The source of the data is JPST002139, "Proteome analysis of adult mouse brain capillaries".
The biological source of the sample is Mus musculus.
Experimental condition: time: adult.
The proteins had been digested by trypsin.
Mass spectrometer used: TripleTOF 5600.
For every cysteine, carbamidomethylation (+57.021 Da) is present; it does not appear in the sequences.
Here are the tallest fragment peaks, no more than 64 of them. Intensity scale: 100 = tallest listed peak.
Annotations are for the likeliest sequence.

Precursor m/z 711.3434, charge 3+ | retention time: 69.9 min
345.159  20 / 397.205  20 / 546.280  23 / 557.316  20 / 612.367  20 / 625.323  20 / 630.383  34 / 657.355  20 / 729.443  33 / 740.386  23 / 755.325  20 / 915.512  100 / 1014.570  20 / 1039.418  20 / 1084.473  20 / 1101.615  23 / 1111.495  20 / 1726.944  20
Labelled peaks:
ion	m/z
y5-H2O	612.367
y5	630.383
y6	729.443
y8	915.512
y9	1014.570
y10	1101.615
Best candidate: EVLEDVCADSVDAVQELIK, probability 90%
Formula: C90H150N22O35S
Intensity explained: 48%
Bond coverage: 5 of 18